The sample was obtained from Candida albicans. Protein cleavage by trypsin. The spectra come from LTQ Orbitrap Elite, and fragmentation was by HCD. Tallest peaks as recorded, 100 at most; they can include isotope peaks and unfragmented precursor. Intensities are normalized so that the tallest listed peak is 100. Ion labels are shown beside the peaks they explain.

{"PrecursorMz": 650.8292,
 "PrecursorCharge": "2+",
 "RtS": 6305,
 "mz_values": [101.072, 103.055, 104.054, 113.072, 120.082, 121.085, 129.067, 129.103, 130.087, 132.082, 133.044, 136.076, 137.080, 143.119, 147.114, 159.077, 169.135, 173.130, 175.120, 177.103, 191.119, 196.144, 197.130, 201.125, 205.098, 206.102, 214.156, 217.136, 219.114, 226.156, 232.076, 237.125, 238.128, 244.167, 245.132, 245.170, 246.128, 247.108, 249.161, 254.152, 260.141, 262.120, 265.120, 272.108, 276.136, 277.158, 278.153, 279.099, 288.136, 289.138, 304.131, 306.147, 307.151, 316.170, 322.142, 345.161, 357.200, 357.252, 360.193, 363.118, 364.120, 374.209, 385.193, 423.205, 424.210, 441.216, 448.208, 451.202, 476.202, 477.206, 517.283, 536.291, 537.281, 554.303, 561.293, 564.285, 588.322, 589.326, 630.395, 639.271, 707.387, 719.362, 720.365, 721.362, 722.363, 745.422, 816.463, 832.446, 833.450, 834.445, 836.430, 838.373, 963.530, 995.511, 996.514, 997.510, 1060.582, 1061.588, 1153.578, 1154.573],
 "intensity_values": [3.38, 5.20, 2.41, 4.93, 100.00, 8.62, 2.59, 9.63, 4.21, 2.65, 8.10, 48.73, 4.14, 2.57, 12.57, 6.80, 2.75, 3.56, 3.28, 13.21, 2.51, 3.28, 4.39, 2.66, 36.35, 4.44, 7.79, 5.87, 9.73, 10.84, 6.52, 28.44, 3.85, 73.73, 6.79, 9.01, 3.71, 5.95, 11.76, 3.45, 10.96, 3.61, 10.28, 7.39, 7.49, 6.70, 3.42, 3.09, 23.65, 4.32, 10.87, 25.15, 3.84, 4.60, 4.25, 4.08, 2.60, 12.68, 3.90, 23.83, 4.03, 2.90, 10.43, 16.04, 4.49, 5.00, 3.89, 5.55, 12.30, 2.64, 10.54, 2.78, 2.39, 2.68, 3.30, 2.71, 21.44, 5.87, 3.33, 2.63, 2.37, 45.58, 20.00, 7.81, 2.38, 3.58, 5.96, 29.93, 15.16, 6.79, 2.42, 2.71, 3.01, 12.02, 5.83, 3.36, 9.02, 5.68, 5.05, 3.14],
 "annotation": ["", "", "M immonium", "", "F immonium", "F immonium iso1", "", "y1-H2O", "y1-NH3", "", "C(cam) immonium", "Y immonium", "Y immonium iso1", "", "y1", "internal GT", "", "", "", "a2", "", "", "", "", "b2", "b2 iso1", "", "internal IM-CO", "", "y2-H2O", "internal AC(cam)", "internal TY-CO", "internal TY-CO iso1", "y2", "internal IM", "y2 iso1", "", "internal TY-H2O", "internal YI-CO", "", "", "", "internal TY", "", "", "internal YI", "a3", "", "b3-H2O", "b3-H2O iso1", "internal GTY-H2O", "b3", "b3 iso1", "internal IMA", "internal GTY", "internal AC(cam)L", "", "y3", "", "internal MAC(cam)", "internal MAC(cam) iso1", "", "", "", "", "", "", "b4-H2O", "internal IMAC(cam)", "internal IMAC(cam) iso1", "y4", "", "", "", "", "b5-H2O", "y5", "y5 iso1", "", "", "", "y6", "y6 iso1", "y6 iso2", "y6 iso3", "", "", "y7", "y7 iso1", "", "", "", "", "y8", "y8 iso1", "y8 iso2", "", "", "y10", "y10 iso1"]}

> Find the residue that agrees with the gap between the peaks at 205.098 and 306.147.
gap=101.049; residue=threonine (T); residue mass=101.048

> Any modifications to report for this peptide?
Modified: yes (carbamidomethylation on C8).

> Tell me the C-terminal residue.
K, that is, lysine.

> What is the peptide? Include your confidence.
#1 FGTYIMAC(cam)LPK | secure, 99%

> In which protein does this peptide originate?
NADH dehydrogenase [ubiquinone] iron-sulfur protein 3, mitochondrial (ALI1, A0A1D8PJ73), residues 70 to 80.

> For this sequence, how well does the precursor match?
From the calculated m/z, 650.8251, an error of +6.4 ppm follows.